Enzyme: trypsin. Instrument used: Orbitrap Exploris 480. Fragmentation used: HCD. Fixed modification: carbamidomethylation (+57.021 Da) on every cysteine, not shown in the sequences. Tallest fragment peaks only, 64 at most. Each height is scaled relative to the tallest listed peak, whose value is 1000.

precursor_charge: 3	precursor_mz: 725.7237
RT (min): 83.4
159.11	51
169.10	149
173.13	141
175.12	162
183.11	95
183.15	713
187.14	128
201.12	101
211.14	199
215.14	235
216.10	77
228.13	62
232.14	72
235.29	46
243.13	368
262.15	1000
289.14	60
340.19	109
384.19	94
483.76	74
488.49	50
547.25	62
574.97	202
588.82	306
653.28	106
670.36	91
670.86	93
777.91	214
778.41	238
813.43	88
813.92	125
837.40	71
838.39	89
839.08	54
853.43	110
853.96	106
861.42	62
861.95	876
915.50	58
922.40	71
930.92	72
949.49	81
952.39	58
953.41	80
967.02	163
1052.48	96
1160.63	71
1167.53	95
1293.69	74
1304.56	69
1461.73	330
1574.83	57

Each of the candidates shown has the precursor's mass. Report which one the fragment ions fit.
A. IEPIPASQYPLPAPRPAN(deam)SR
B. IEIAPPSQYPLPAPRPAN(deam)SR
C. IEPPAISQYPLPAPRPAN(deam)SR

The answer is A, IEPIPASQYPLPAPRPAN(deam)SR.

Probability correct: 98%
Fragment annotation: y1 (175.12); y2 (262.15); y9^2+ (483.76); y11^2+ (588.82); y12^2+ (670.36); y14^2+ (777.91); y15^2+ (813.43); y16^2+ (861.95); y18^2+ (967.02); b2 (243.13); b3 (340.19); y4-17^2+ (216.10); y9-17 (949.49); y16-17^2+ (853.43); a2 (215.14); int. PA (169.10); int. PI-28 (183.15); int. PI (211.14); int. PASQ (384.19); int. PASQY (547.25); y12^2+ isotope (670.86); y14^2+ isotope (778.41)